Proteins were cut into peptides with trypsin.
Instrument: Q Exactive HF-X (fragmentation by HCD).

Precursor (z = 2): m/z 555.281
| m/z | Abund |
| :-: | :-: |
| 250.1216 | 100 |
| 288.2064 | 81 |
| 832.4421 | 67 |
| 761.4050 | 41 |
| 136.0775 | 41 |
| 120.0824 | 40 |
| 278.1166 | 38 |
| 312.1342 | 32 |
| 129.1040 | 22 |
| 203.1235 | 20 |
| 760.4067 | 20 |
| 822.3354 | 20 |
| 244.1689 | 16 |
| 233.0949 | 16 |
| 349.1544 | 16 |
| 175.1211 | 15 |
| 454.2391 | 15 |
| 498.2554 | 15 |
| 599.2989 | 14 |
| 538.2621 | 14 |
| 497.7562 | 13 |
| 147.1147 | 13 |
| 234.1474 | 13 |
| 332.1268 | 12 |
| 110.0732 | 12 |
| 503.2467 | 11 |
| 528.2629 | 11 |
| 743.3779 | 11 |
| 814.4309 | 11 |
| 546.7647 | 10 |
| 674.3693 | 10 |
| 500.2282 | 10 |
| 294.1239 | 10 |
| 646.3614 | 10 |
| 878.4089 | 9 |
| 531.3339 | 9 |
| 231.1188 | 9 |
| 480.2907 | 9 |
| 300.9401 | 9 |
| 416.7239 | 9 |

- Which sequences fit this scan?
  NYASGHFVSK (prob. 0.99)

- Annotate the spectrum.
  250.1216 [a2] | 832.4421 [y8] | 761.4050 [y7] | 136.0775 [immonium Y] | 120.0824 [immonium F] | 278.1166 [b2] | 129.1040 [y1-18] | 349.1544 [b3] | 498.2554 [y9^2] | 147.1147 [y1] | 234.1474 [y2] | 332.1268 [b3-17] | 110.0732 [immonium H] | 814.4309 [y8-18] | 546.7647 [parent-17^2] | 674.3693 [y6] | 480.2907 [y4] | 416.7239 [y8^2]

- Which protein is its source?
  Phosphoribosylaminoimidazole-succinocarboxamide synthase (purC, A0AB35FZ03, Leuconostoc gelidum), residues 105 to 114; number of other genes with the same peptide: 1.

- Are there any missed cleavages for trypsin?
  No site was missed.

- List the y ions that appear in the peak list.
  y1, y2, y4, y6, y7, y8 and y9.

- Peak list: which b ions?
  b2 and b3.